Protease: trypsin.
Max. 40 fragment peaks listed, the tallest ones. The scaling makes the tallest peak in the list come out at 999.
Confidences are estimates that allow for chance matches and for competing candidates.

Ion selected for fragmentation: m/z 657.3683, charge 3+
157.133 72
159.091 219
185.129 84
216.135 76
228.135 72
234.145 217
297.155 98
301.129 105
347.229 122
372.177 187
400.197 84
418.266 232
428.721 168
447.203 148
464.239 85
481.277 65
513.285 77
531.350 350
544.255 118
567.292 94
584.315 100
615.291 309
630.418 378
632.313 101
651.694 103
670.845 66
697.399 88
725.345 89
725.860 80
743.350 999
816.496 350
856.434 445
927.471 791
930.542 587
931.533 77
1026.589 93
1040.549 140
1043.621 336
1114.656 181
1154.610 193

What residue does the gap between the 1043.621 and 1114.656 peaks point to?
That is a gap of 71.035, so it matches alanine (A) (residue mass 71.037).

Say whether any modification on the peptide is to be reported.
Yes, this peptide carries carbamidomethylation on C3.

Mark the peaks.
234.145,y2
347.229,y3
418.266,y4
531.350,y5
630.418,y6
816.496,y7
930.542,y8
1043.621,y9
1114.656,y10
447.203,b4
544.255,b5
615.291,b6
743.350,b7
372.177,b7^2
856.434,b8
428.721,b8^2
927.471,b9
464.239,b9^2
1040.549,b10
670.845,b12^2
216.135,y2-18
1026.589,y9-17
725.345,b7-18
651.694,p-17^3
157.133,int. LA-28
185.129,int. LA
228.135,int. IN
297.155,int. PAQ
301.129,int. NW
400.197,int. NWV
481.277,int. PAQLA
513.285,int. INWV
159.091,imm. W

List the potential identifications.
KGC(cam)TPAQLAINWVLALSK [0.99]

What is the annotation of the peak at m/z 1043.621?
The signal at m/z 1043.621 is annotated y9: the last 9 residues (INWVLALSK), charge 1+.

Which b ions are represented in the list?
b4, b5, b6, b7, b8, b9, b10 and b12.

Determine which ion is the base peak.
The peak at m/z 743.350 belongs to b7, i.e. the first 7 residues (KGCTPAQ), charge 1+.